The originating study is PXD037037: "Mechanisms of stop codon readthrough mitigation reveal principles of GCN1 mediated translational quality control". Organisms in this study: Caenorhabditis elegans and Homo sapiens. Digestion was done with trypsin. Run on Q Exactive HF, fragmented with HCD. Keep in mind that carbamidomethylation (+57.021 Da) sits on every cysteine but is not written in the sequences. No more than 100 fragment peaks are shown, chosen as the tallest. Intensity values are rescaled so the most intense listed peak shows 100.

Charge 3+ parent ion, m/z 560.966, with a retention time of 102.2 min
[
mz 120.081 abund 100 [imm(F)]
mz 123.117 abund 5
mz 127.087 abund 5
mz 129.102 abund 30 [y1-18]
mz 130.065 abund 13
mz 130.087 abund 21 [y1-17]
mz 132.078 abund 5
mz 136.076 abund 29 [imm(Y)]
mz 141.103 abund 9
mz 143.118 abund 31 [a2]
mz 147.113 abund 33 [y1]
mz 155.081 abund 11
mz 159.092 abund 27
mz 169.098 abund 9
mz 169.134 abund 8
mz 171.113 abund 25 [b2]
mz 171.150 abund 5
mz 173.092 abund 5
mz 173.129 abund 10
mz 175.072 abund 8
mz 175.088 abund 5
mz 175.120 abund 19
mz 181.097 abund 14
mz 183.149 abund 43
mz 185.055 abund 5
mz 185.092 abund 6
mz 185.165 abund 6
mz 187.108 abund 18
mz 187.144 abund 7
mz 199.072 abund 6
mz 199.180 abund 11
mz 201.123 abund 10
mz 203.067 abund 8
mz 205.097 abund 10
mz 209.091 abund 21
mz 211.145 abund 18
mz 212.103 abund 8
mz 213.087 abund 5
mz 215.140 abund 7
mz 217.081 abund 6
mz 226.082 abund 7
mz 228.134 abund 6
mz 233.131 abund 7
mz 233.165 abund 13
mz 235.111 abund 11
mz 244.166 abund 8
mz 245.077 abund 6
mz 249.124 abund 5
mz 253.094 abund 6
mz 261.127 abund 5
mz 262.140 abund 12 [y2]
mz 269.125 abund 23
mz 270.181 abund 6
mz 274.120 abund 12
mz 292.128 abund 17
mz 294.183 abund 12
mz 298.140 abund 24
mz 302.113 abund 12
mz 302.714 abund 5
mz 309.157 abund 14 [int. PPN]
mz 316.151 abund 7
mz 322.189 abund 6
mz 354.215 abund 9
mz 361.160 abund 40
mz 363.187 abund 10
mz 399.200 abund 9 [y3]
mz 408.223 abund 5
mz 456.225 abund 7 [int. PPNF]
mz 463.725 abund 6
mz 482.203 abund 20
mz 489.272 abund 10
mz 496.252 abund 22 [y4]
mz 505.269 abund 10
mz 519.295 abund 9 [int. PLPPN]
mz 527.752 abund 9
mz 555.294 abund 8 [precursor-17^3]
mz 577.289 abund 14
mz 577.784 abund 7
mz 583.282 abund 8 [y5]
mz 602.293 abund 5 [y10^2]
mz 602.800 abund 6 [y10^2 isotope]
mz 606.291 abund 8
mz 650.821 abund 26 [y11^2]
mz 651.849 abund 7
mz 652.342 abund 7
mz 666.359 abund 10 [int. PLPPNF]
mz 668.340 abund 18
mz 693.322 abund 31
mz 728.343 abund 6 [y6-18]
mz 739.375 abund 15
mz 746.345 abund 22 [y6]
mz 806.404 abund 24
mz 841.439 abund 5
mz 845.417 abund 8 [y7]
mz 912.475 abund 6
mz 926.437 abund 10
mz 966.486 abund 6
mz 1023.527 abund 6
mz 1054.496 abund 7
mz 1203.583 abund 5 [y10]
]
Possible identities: {"VAPLPPNFVYSPHDK": "99%"}
Chemical formula: C80H117N19O21
Monoisotopic mass: 1679.8671 Da
Matched intensity: 35%
Backbone bonds with an ion: 10 of 14
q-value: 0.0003
Protein match: Protein cuti-1 (cuti-1, O02051)
Residues: 6-20
Taxon: Caenorhabditis elegans
Order not fixed by the main ion series: V1-A2, P3-L4, P6-F8